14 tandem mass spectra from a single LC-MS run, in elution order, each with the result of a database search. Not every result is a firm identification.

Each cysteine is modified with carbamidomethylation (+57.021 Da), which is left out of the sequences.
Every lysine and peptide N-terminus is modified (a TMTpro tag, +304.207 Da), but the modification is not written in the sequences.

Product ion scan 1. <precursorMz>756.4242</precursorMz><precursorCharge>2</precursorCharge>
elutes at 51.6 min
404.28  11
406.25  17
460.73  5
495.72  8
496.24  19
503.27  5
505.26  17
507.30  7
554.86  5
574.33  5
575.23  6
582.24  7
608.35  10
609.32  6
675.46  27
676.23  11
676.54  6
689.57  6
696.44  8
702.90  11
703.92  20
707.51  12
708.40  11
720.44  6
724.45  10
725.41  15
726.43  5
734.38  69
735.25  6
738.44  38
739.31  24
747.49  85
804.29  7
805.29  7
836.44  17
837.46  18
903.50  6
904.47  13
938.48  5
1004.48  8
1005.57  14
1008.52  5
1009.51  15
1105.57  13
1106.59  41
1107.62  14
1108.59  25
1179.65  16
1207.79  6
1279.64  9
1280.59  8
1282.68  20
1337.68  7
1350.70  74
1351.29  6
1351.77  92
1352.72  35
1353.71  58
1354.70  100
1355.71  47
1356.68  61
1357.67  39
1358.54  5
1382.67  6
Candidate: TTTVETAVATGR at M+1 [99%]
Chemical formula: C57[13C]7H112N16[15N]2O23
Matched peaks:
y7	675.46
b5	836.44
b1	406.25
y11	1105.57
b4	707.51
y4	404.28
b3	608.35
b10	1279.64
y10	1004.48
b10 M+1	1280.59
y8	804.29
b2	507.30
b4-H2O	689.57
y9	903.50
y6	574.33
b7	1008.52
y5	503.27

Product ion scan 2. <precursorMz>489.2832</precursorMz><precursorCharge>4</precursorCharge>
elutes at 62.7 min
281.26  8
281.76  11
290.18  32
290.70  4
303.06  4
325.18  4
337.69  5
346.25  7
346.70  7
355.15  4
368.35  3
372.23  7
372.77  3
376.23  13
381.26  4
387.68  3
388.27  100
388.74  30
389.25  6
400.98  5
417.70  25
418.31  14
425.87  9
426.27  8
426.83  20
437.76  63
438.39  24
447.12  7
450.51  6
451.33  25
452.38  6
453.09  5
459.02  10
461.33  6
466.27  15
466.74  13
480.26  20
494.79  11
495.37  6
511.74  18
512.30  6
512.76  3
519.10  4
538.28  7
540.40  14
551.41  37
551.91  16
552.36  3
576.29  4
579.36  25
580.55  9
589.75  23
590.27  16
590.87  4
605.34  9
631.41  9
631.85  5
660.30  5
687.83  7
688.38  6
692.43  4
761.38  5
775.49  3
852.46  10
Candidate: AASASCLGGVPVQK at M+1 [99%]
Chemical formula: C72[13C]14H147N19[15N]4O25S
Matched peaks:
y4^2	388.27
y5^2	437.76
y8^2	551.41
y2^2	290.18
y2	579.36
y1	451.33
b10^2	589.75
b6^2	426.83
b8^2	511.74
y6^2	466.27
b9^2	540.40
b1	376.23
y7^2	494.79
b6	852.46
b4	605.34
y9^2	631.41
y2 M+1	580.55
b12^2	687.83
y1 M+1	452.38
b5	692.43
y4	775.49

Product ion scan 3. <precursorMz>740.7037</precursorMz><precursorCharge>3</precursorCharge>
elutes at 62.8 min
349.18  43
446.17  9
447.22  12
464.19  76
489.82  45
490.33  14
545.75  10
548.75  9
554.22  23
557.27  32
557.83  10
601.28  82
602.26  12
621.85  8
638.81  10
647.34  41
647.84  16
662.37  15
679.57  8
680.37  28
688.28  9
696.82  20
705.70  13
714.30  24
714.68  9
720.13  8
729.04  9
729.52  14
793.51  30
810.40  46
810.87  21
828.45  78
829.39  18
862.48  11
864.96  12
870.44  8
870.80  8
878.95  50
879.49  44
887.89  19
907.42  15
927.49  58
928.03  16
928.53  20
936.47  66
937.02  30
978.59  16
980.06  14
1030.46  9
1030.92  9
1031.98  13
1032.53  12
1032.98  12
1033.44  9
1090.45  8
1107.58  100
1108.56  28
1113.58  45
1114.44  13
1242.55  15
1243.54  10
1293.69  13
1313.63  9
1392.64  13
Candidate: SNSSLNAEWVNIHN(+0.98)SSR [99%]
Chemical formula: C87[13C]7H147N27[15N]2O33
Matched peaks:
b8	1107.58
y5	601.28
y7	828.45
y4	464.19
b14^2	936.47
y8	927.49
b13^2	878.95
b12^2	810.40
b7^2	489.82
y9	1113.58
y3	349.18
b9^2	647.34
y9^2	557.27
b5	793.51
b4	680.37
b8 M+1	1108.56
b8^2	554.22
b10^2	696.82
y7 M+1	829.39
b7	978.59
y10	1242.55
b4-H2O	662.37
b6	907.42
b15^2	980.06
b9	1293.69
y9 M+1	1114.44
b10	1392.64
y4-NH3	447.22
y5 M+1	602.26
y10 M+1	1243.54
y4-H2O	446.17
y12^2	714.68
y11	1313.63
y10^2	621.85

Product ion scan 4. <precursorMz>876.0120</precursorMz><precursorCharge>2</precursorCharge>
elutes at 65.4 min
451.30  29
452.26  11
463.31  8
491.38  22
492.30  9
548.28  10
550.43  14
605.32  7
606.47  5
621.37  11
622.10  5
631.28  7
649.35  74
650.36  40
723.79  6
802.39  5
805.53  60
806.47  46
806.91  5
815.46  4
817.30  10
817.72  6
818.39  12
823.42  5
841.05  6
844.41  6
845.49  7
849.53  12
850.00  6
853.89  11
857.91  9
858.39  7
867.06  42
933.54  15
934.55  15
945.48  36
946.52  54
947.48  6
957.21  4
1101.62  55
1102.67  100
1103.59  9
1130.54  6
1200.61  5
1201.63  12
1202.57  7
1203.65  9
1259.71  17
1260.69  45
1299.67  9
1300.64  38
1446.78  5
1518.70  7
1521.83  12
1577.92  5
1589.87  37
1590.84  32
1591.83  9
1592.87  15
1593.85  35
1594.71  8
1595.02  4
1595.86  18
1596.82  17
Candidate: WGTPAGAPSAVK at M+1 [99%]
Chemical formula: C68[13C]14H130N16[15N]4O21
Matched peaks:
b3	649.35
y5	805.53
y9	1101.62
b3 M+1	650.36
b7	945.48
y1	451.30
b1	491.38
y11	1259.71
y7	933.54
y2	550.43
y1 M+1	452.26
y3 or a3	621.37
b2	548.28
b5	817.30
b11	1299.67
b1 M+1	492.30
a1	463.31
b3-H2O	631.28
b10	1200.61

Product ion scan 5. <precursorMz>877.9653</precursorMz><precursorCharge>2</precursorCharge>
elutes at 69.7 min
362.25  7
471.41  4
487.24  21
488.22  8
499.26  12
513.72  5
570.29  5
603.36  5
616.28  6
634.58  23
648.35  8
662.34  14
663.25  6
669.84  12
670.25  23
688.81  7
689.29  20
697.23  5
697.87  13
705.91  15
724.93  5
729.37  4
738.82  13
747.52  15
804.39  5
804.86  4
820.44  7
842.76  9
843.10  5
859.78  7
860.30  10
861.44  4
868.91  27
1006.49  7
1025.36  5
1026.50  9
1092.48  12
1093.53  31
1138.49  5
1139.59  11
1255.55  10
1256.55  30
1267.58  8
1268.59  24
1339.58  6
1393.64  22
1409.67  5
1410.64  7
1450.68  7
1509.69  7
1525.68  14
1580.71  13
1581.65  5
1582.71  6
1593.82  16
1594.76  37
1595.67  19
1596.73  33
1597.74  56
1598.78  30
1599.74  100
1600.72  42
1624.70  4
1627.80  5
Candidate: GHYSEFLEAAVAR at M+1 [99%]
Chemical formula: C73[13C]7H121N19[15N]2O23
Matched peaks:
b8^2 or a3	634.58
y5	487.24
b3	662.34
b9^2	669.84
y10	1092.48
b2	499.26
b5-H2O	860.30
y11	1255.55
y5 M+1	488.22
b8	1267.58
b1	362.25
y6	616.28
b3 M+1	663.25
b6	1025.36
b7	1138.49
b10	1409.67
b5-H2O M+1	861.44
a2	471.41
y7	729.37

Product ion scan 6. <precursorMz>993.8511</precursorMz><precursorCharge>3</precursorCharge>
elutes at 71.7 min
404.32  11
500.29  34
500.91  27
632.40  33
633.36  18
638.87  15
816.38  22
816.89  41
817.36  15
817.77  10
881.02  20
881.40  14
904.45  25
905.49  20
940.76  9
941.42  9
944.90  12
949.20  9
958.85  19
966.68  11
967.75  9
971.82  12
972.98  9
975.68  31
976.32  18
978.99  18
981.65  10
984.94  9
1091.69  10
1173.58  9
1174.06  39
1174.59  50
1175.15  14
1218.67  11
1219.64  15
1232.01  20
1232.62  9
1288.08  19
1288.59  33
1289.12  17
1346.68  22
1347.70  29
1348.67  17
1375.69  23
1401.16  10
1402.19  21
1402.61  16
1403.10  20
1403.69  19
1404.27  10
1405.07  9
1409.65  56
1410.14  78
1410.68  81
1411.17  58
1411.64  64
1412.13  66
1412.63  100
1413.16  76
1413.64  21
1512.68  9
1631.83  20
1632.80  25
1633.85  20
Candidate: VLDSGQWQGAPYEQDKGSTFR at M+2 [75%]; else something unlisted [25%]
Matched peaks:
y11^2	816.89
y18^2	1174.06
y6^2	500.29
b3	632.40
y11 M+1	1632.80
b6	904.45
b10	1346.68
b20^2	1402.19
y11	1631.83
y20^2	1288.08
b3 M+1	633.36
y14^2	944.90
b1	404.32
b8	1218.67

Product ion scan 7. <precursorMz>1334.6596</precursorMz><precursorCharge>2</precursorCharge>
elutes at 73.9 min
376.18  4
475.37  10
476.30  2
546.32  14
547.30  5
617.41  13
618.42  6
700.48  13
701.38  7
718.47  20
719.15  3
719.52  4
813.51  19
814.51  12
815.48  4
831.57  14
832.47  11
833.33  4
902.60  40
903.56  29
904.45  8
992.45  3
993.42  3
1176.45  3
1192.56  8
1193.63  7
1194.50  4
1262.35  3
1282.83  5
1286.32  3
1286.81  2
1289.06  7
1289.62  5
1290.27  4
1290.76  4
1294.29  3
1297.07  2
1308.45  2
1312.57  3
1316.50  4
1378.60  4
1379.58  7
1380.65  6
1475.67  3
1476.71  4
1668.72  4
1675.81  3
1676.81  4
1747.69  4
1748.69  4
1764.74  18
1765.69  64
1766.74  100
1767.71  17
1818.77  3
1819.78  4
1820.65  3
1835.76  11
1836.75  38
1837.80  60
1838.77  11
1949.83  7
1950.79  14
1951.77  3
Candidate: AVAATIAPCEGESLCTVAADAER at M+2 [99%]
Chemical formula: C104[13C]7H185N29[15N]2O40S2
Matched peaks:
b7	902.60
b7 M+1	903.56
b5	718.47
b6-H2O	813.51
y16	1764.74
b6	831.57
b3	546.32
b5-H2O	700.48
b4	617.41
b6-H2O M+1	814.51
y8	832.47
y17	1835.76
b2	475.37
y11	1192.56
y11 M+1	1193.63
b5-H2O M+1	701.38
b4 M+1	618.42
b3 M+1	547.30
b1	376.18
y13	1378.60
y8 M+1	833.33
y16-NH3	1747.69
y16-NH3 M+1	1748.69
y17-NH3 M+1	1819.78
y9	992.45
y17-NH3	1818.77
b2 M+1	476.30

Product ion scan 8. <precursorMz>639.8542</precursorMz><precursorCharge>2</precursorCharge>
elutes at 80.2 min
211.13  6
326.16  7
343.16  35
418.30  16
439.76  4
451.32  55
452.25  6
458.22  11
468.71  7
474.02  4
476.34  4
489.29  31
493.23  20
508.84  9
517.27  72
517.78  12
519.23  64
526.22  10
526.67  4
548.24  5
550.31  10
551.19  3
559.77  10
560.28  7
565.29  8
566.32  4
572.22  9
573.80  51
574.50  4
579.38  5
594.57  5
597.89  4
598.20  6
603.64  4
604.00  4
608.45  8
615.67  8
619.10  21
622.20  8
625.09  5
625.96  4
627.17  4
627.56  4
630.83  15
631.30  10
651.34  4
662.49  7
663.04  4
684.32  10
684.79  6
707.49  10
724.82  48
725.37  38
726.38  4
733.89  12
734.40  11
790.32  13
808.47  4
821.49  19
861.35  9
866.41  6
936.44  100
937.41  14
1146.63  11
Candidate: IAFANDPLN [99%]
Chemical formula: C52[13C]7H92N12[15N]2O17
Matched peaks:
b6	936.44
y3	343.16
b2	489.29
b5	821.49
b1	418.30
precursor-H2O^2	630.83
b6 M+1	937.41
y7	790.32
b8	1146.63
y4	458.22
b4	707.49
y8	861.35
y5	572.22
a3	608.45
y3-NH3	326.16

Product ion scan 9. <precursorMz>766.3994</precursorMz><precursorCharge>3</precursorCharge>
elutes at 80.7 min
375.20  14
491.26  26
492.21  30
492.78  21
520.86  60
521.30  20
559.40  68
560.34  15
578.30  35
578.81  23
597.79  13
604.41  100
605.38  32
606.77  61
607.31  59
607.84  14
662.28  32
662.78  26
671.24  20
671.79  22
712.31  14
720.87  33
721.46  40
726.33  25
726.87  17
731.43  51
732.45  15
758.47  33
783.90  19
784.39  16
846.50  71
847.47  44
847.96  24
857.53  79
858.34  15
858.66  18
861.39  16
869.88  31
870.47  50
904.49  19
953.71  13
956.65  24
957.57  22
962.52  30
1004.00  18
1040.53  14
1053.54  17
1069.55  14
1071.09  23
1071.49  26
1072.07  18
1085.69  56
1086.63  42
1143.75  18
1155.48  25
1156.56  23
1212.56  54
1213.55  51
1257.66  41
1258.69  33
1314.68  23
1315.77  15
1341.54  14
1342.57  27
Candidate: WLPGVVEGN(+0.98)GHDGDAITVR [98%]
Chemical formula: C95[13C]7H158N26[15N]2O32
Matched peaks:
b2	604.41
b5	857.53
y8	846.50
y5	559.40
y12^2	606.77
y10^2	520.86
b7	1085.69
y12	1212.56
y12 M+1	1213.55
y7	731.43
b7 M+1	1086.63
b9	1257.66
y11^2	578.30
b9 M+1	1258.69
b4	758.47
y14^2	720.87
b2 M+1	605.38
b14^2	869.88
y9^2	492.21
b1	491.26
y11	1155.48
b11^2	726.33
b6	956.65
y11 M+1	1156.56
b10	1314.68
y13^2	671.79
b12^2	783.90
y5 M+1	560.34
b5 M+1	858.34
y7 M+1	732.45
b10 M+1	1315.77
y3	375.20
y10	1040.53
y13	1341.54

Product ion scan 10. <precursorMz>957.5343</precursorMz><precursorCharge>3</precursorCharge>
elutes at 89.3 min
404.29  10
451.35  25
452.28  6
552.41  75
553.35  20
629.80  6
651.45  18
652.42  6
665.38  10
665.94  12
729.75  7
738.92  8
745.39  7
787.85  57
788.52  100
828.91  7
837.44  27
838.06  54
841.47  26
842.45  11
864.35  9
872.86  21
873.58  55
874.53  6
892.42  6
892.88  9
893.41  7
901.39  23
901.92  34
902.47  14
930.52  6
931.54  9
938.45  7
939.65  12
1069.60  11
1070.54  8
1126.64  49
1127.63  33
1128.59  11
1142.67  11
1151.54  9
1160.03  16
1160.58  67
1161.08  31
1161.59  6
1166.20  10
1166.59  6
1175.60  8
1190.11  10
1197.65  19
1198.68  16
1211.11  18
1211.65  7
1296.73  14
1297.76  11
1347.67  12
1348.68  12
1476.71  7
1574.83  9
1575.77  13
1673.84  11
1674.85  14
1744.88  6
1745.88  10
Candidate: VLNNQGSGTTAQVVAGIDW(+3.99)VTK [90%]
Chemical formula: C113[13C]14H210N30[15N]4O40
Matched peaks:
y2	552.41
b20^2	1160.58
b13^2	787.85
y7	1126.64
b16^2	901.92
y7 M+1	1127.63
b14^2	837.44
y4	841.47
y1	451.35
b15^2	872.86
y2 M+1	553.35
y8	1197.65
y3	651.45
b21^2	1211.11
y8 M+1	1198.68
y9	1296.73
b14 M+1	1674.85
b11 M+1	1348.68
b11	1347.67
y4 M+1	842.45
b14	1673.84
y9 M+1	1297.76
y6	1069.60
b1	404.29
b11-H2O^2	665.38
b13	1574.83
b9	1175.60
y6 M+1	1070.54
b4	745.39
y5-H2O	938.45
b16-H2O^2	892.42
b6	930.52
y3 M+1	652.42
y1 M+1	452.28
b15	1744.88

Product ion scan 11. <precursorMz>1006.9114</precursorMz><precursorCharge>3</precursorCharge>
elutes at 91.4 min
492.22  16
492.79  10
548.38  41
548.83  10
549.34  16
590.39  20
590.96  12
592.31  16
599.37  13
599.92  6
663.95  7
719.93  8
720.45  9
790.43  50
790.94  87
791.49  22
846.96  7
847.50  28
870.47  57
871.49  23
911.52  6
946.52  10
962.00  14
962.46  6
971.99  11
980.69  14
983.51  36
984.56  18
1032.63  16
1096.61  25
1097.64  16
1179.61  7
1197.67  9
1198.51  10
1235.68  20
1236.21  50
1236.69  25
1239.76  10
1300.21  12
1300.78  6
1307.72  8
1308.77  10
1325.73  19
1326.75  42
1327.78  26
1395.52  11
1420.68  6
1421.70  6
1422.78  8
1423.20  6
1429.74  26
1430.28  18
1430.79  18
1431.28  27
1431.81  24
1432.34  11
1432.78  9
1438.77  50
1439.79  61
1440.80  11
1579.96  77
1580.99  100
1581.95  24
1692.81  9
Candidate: DTAYDLLTQIPGVSCVKPK at M+1 [99%]
Chemical formula: C117[13C]21H228N26[15N]6O39S
Matched peaks:
y9^2	790.94
y9	1579.96
b5	870.47
b10	1438.77
y6	1326.75
y2	548.38
b6	983.51
y10^2	847.50
y6 M+1	1327.78
b7	1096.61
b5 M+1	871.49
b17^2	1235.68
b9	1325.73
b6 M+1	984.56
b6^2	492.22
b7 M+1	1097.64
b3	592.31
y3	980.69
b8^2	599.37
y18^2	1300.21
b7^2	548.83
y5	1239.76
y6-H2O	1308.77
b8	1197.67
b10^2	719.93
b9-H2O	1307.72
b8-H2O	1179.61
b10-NH3	1421.70
b10-H2O	1420.68
y11^2	911.52

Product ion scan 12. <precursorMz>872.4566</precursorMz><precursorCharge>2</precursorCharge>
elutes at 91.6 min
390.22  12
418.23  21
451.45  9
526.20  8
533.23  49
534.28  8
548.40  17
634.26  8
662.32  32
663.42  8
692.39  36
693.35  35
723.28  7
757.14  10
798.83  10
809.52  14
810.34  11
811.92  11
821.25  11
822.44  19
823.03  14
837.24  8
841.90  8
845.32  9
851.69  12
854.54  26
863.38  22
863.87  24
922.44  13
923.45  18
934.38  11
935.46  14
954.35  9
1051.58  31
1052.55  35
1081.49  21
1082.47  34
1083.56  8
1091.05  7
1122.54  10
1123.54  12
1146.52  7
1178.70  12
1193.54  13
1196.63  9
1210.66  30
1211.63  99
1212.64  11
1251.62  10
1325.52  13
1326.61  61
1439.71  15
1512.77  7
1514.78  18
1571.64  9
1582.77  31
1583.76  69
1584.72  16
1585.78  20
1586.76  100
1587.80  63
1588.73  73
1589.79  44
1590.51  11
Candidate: LDEFIEAGANFGR at M+1 [98%]
Chemical formula: C72[13C]7H120N18[15N]2O24
Matched peaks:
b2	533.23
y7	692.39
b3	662.32
b6	1051.58
y11	1210.66
y10	1081.49
b1	418.23
b4	809.52
b5	922.44
y12	1325.52
y11-NH3	1193.54
a1	390.22
y8	821.25
y9	934.38
b7	1122.54
b2 M+1	534.28
a3	634.26

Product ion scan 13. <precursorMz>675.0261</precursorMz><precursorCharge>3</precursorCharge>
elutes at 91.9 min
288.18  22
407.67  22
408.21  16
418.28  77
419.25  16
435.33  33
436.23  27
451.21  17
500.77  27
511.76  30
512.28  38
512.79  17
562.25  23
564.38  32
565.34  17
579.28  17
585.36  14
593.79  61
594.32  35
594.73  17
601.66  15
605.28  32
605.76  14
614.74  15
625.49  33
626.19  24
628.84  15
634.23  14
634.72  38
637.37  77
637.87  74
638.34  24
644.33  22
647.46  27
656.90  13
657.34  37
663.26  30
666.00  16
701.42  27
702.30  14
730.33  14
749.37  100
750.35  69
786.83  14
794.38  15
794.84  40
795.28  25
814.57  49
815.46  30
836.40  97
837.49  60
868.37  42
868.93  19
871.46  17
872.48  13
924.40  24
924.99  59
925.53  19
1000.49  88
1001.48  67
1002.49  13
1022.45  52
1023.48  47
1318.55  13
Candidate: LPEGLGEWSGQEFLR at M+1 [95%]
Chemical formula: C86[13C]7H141N21[15N]2O27
Matched peaks:
y6	749.37
y7	836.40
b7	1000.49
b1	418.28
b9^2	637.37
b7 M+1	1001.48
b8^2	593.79
y7 M+1	837.49
y8	1022.45
b5	814.57
b13^2	868.37
b12^2	794.84
y3	435.33
y4	564.38
y10^2	605.28
y8^2	511.76
b5 M+1	815.46
b7^2	500.77
b4	701.42
b14^2	924.40
b3	644.33
y2	288.18
b6	871.46
b10^2	666.00
b1 M+1	419.25
b11^2	730.33
b4 M+1	702.30
b10-H2O^2	656.90

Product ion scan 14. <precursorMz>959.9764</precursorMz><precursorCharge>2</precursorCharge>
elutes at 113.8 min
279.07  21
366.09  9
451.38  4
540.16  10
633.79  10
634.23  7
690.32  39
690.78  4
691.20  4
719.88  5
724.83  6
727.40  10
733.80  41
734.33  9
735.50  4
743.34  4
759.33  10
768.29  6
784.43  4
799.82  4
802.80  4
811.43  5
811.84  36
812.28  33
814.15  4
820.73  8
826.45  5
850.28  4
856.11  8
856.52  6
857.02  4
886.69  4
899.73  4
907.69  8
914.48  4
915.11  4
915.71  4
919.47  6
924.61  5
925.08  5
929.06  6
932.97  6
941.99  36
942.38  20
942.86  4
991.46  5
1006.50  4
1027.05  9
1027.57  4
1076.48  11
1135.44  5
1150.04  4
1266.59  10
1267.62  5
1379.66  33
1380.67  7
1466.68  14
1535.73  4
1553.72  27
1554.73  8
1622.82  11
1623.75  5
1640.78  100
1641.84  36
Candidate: LLDCLSEMLSSSPY [99%]
Chemical formula: C77[13C]7H136N16[15N]2O28S2
Matched peaks:
b12	1640.78
b12 M+1	1641.84
b9	1379.66
b11	1553.72
y2	279.07
b10	1466.68
b12-H2O	1622.82
b8	1266.59
y5	540.16
y3	366.09
b11 M+1	1554.73
b9 M+1	1380.67
b5	919.47
b8 M+1	1267.62
b7	1135.44
b6	1006.50
b11-H2O	1535.73
y7	784.43

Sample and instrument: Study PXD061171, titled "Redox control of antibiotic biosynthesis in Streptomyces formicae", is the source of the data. Organism: Streptomyces formicae. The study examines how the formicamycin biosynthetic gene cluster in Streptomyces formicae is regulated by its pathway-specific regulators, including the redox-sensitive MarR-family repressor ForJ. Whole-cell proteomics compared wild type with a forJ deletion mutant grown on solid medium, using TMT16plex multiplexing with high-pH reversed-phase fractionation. Sample details: material: whole-cell biomass; medium: SFM agar; time: 5 days growth. The protein sample was treated with trypsin for digestion. Instrument: Orbitrap Eclipse, CID. Low-resolution MS/MS; allow 0.5 m/z on fragment masses.